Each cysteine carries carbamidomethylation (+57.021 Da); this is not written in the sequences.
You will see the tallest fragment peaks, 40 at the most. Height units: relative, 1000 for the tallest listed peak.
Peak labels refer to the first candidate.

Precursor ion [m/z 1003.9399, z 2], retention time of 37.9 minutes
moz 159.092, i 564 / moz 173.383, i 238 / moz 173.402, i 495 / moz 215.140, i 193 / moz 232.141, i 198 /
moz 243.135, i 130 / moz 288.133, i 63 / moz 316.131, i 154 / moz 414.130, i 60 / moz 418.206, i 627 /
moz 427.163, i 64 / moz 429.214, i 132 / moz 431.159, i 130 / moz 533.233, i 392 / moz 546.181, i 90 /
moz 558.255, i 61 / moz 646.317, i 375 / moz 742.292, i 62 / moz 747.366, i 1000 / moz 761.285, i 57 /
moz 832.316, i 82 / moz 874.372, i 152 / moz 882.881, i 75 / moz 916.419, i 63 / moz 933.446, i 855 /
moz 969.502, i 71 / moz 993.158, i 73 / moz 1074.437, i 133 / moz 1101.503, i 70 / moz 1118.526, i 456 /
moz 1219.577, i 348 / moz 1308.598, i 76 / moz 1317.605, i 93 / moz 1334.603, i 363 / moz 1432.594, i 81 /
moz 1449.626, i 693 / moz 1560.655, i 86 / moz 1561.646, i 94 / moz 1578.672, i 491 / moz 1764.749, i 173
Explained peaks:
imm. W	159.092
a2	215.140
y2	232.141
b2	243.135
int WT	288.133
int EW	316.131
y4	418.206
b3	429.214
int WED	431.159
y5	533.233
int WEDD	546.181
b4	558.255
y6	646.317
y7	747.366
y15-NH3++	874.372
y15++	882.881
y8-NH3	916.419
y8	933.446
b9	1074.437
y10-NH3	1101.503
y10	1118.526
y11	1219.577
y12	1334.603
y13-NH3	1432.594
y13	1449.626
y14-H2O	1560.655
y14-NH3	1561.646
y14	1578.672
y15	1764.749
Rank 1: LEWEDDTNAWTLDGEGR (confident)
Modifications: none; Calculated mass: 2005.8654 Da; Matched intensity: 86%; Bond coverage: 12 of 16; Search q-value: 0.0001; Protein match: Polyphosphate kinase (ppk, A0A0D8FYC9); Residues: 654-670

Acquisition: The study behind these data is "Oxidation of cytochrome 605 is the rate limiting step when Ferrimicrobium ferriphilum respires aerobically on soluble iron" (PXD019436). organism=Ferrimicrobium acidiphilum DSM 19497. Sample details: run type: fraction series; strain: DSM 19497; material: cells; fraction: basic reverse phase fraction 06. The sample was digested using trypsin. The peptide ions were fragmented by HCD; the mass spectrometer was Orbitrap Fusion.